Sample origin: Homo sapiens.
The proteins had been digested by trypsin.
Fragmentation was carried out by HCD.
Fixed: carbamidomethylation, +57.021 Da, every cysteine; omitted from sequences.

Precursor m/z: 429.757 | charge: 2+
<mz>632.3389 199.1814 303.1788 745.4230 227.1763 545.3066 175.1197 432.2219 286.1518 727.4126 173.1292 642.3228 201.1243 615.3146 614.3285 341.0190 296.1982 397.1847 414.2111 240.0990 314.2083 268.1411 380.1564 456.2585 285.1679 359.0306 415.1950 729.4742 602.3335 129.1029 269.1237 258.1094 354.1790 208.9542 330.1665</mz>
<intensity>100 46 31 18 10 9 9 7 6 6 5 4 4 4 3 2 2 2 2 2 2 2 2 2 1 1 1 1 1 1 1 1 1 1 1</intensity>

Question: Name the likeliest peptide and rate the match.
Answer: ILSLEQR (high, 99%)

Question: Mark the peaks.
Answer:
- 173.1292: internal LS-CO
- 175.1197: y1
- 199.1814: a2
- 201.1243: internal LS
- 227.1763: b2
- 240.0990: internal EQ-H2O
- 258.1094: internal EQ
- 285.1679: y2-H2O
- 286.1518: y2-NH3
- 296.1982: b3-H2O
- 303.1788: y2
- 314.2083: b3
- 330.1665: internal SLE
- 414.2111: y3-H2O
- 415.1950: y3-NH3
- 432.2219: y3
- 545.3066: y4
- 614.3285: y5-H2O
- 615.3146: y5-NH3
- 632.3389: y5
- 727.4126: y6-H2O
- 745.4230: y6

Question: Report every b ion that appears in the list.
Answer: b2 and b3.

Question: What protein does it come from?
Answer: TNF receptor-associated factor 1 (TRAF1, Q13077), residues 229 to 235.

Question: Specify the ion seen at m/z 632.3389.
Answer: Assignment for m/z 632.3389: y5, i.e. the last 5 residues (SLEQR), charge 1+.